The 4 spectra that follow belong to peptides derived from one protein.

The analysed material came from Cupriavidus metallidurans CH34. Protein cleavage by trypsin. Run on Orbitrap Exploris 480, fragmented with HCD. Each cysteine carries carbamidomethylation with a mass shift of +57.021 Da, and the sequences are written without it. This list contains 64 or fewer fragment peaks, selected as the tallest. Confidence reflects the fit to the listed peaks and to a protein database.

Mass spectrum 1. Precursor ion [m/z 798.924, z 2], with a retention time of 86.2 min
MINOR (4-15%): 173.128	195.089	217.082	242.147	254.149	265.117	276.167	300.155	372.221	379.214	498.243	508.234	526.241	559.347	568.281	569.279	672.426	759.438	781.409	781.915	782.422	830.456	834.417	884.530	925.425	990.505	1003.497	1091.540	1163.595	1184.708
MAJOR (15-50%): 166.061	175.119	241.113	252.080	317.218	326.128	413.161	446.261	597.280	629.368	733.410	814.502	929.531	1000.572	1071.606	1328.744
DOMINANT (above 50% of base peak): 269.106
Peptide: MHGSLAAN(+0.98)AALLEGIK
Estimated probability: 0.99
Other possibilities: n/a
Annotated peaks: 195.089 is internal HG; 241.113 is a2; 269.106 is b2; 300.155 is internal LEG; 317.218 is y3; 326.128 is b3; 413.161 is b4; 446.261 is y4; 508.234 is b5-18; 526.241 is b5; 559.347 is y5; 597.280 is b6; 672.426 is y6; 733.410 is y15^2+; 814.502 is y8; 925.425 is b10; 929.531 is y9; 1000.572 is y10; 1071.606 is y11; 1184.708 is y12; 1328.744 is y14

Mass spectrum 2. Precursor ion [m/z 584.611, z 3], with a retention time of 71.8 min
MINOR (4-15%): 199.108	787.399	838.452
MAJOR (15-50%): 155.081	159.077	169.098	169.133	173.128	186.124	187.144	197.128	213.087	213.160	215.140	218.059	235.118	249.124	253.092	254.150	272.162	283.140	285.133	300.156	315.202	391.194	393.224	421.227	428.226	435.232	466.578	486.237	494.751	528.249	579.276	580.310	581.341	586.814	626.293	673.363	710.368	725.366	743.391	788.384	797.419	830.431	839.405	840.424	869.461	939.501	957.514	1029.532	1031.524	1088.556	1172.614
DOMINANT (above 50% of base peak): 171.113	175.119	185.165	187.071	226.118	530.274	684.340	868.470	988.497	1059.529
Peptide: LGEFGCGYALVGHSER
Estimated probability: 0.99
Other possibilities: n/a
Annotated peaks: 171.113 is b2; 175.119 is y1; 272.162 is a3; 300.156 is b3; 391.194 is y3; 486.237 is b5-18; 528.249 is y4; 684.340 is y6; 797.419 is y7; 868.470 is y8; 1031.524 is y9; 1088.556 is y10

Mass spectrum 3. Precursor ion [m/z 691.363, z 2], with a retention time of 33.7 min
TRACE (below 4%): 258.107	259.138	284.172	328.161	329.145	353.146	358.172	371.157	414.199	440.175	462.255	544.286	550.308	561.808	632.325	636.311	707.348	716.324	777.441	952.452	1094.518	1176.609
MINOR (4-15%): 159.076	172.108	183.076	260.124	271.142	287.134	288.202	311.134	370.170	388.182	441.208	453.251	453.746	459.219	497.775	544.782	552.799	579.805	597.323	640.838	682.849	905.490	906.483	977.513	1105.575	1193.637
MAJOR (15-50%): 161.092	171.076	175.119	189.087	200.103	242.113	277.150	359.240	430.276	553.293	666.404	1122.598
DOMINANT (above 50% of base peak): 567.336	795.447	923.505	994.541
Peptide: TSAQAQEVHAALR
Estimated probability: 0.99
Other possibilities: n/a
Annotated peaks: 159.076 is internal SA; 161.092 is a2; 171.076 is b2-18; 172.108 is internal AQ-28; 175.119 is y1; 189.087 is b2; 200.103 is internal AQ; 242.113 is b3-18; 258.107 is internal QE; 260.124 is b3; 271.142 is internal AQA; 287.134 is internal SAQ; 288.202 is y2; 311.134 is internal AQE-18; 328.161 is internal QAQ; 329.145 is internal AQE; 358.172 is internal SAQA; 359.240 is y3; 370.170 is b4-18; 371.157 is b4-17; 388.182 is b4; 430.276 is y4; 441.208 is b5-18; 453.251 is y8-18^2+; 453.746 is y8-17^2+; 459.219 is b5; 462.255 is y8^2+; 497.775 is y9^2+; 550.308 is y5-17; 552.799 is y10-18^2+; 553.293 is y10-17^2+; 561.808 is y10^2+; 567.336 is y5; 597.323 is y11^2+; 632.325 is y12-17^2+; 640.838 is y12^2+; 666.404 is y6; 682.849 is prec-17^2+; 716.324 is b7; 777.441 is y7-18; 795.447 is y7; 905.490 is y8-18; 906.483 is y8-17; 923.505 is y8; 952.452 is b9; 977.513 is y9-17; 994.541 is y9; 1094.518 is b11; 1105.575 is y10-17; 1122.598 is y10; 1176.609 is y11-17; 1193.637 is y11

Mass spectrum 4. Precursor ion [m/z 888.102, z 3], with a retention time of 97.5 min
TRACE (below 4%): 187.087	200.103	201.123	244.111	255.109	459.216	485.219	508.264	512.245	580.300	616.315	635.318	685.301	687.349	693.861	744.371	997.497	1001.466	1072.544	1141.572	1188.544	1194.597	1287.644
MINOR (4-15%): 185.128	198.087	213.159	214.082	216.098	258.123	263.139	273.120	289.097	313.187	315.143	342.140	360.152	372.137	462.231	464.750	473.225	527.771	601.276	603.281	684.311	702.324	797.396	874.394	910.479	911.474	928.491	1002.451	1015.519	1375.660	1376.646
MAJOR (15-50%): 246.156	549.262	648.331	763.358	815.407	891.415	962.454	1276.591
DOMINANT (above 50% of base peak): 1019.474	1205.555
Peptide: LAQCQTLLSGSQVAWGAQDVSSEAR
Estimated probability: 0.99
Other possibilities: n/a
Annotated peaks: 185.128 is b2; 198.087 is internal SQ-18; 200.103 is internal AQ; 201.123 is internal LS; 216.098 is internal SQ; 246.156 is y2; 255.109 is internal GSQ-18; 258.123 is internal AW; 273.120 is internal GSQ; 289.097 is internal QC; 313.187 is b3; 315.143 is internal AWG; 360.152 is internal SGSQ; 462.231 is y4; 549.262 is y5; 601.276 is b5; 603.281 is y11^2+; 648.331 is y6; 684.311 is b6-18; 685.301 is b6-17; 702.324 is b6; 763.358 is y7; 797.396 is b7-18; 815.407 is b7; 874.394 is y8-17; 891.415 is y8; 910.479 is b8-18; 911.474 is b8-17; 928.491 is b8; 962.454 is y9; 1001.466 is y10-18; 1002.451 is y10-17; 1015.519 is b9; 1019.474 is y10; 1072.544 is b10; 1141.572 is b11-18; 1205.555 is y11; 1276.591 is y12; 1287.644 is b12; 1375.660 is y13

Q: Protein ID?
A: Triosephosphate isomerase (cbbJ2, Q1LPW5).

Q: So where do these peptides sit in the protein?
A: MHGSLAANAALLEGIK (12-27), LAQCQTLLSGSQVAWGAQDVSSEAR (44-68), LGEFGCGYALVGHSER (80-95), TSAQAQEVHAALR (176-188).

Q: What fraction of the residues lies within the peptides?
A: Coverage = 70/245 residues = 29%.